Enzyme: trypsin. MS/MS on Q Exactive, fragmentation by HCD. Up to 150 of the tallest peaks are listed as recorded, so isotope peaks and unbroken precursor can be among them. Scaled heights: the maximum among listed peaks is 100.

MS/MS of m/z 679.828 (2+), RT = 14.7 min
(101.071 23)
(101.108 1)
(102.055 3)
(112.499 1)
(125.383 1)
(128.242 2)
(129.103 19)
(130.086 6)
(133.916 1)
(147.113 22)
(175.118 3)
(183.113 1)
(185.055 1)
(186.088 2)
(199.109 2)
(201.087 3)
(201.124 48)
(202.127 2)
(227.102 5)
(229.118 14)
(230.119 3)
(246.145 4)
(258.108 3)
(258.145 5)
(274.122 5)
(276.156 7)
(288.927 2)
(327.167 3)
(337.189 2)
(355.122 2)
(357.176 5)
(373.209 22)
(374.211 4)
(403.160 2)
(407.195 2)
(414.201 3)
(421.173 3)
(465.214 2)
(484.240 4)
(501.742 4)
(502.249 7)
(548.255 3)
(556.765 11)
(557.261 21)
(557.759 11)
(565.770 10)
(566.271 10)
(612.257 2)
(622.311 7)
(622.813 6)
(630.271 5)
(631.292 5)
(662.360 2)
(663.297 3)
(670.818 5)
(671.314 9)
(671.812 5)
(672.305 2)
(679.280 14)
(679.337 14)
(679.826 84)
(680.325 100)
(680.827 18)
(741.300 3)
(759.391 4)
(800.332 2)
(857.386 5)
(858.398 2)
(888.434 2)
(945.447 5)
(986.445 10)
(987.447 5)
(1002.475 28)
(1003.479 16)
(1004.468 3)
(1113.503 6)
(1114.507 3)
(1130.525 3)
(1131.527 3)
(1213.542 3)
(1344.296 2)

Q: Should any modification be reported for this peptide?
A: No reportable modification.

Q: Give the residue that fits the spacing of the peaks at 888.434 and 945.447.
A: They sit 57.013 apart, and that matches glycine (G) (residue mass 57.021).

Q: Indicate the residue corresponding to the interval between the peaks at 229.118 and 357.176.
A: The spacing comes out at 128.058. That corresponds to glutamine (Q), residue mass 128.059.

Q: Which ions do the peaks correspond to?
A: 101.071: imm(Q), 101.108: imm(K), 102.055: imm(E), 129.103: y1-H2O, 130.086: y1-NH3, 147.113: y1, 186.088: int. QG, 199.109: int. EP-CO, 201.124: a2, 202.127: a2 13C, 227.102: int. EP, 229.118: b2, 258.145: y2-H2O, 276.156: y2, 357.176: b3, 373.209: y3, 374.211: y3 13C, 414.201: b4, 484.240: y4-H2O, 501.742: y9++, 502.249: y4, 556.765: y10-H2O++, 557.261: y10-NH3++, 557.759: y10-NH3++ 13C, 565.770: y10++, 566.271: y10++ 13C, 622.311: y11++, 622.813: y11++ 13C, 631.292: y5, 670.818: prec-H2O++, 671.314: prec-NH3++, 671.812: prec-NH3++ 13C, 679.826: prec++, 680.325: prec++ 13C, 680.827: prec++ 13C2, 759.391: y6, 888.434: y7, 945.447: y8, 986.445: b9, 987.447: b9 13C, 1002.475: y9, 1003.479: y9 13C, 1113.503: y10-NH3, 1114.507: y10-NH3 13C, 1130.525: y10, 1131.527: y10 13C

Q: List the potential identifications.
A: DLQGGEKEEPEK (99%)